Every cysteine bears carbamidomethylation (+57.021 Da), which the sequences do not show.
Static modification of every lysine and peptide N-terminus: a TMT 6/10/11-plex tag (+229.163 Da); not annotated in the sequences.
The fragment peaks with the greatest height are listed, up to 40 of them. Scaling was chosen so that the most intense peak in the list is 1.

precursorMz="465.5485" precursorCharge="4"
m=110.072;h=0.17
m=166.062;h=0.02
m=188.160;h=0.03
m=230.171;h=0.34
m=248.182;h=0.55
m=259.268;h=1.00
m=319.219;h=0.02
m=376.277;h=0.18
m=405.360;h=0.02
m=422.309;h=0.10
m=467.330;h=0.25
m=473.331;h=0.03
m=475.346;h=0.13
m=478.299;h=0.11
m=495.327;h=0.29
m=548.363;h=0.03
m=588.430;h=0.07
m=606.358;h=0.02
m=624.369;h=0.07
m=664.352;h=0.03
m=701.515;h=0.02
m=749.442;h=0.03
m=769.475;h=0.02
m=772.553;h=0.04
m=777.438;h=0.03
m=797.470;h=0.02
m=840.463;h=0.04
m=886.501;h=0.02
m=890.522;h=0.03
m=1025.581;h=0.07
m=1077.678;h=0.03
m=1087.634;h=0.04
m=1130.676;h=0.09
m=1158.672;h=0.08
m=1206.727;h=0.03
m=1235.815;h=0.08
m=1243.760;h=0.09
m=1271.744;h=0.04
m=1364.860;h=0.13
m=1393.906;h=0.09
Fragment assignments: 376.277 y_1+ +K, 475.346 y_2+ +V, 588.430 y_3+ +L, 701.515 y_4+ +L, 772.553 y_5+ +A, 1087.634 b_5+, 1158.672 b_6+ +A, 1130.676 a_6+, 110.072 imm(H), 230.171 cleaved tag
Sequence: KHEFSALLVK (firm)
Mods: only the fixed ones
Molecular formula: C79[13C]12H150N17[15N]3O20
Bond coverage: 5 of 9
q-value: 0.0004
Protein: 1-pyrroline-5-carboxylate dehydrogenase 2 (putC, P94391)
Protein positions: 112-121
Taxon: Bacillus subtilis

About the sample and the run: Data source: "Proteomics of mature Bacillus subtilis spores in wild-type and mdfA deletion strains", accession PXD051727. The sample material stems from Bacillus subtilis PY79. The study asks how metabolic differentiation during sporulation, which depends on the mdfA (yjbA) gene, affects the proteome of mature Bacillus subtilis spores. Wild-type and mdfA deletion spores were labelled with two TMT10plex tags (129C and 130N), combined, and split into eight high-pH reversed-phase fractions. Sample details: strain: PY79; material: mature spores; extract: high pH reversed-phase peptide fraction; fraction: 8. Digested with trypsin. For these measurements the instrument was Orbitrap Fusion.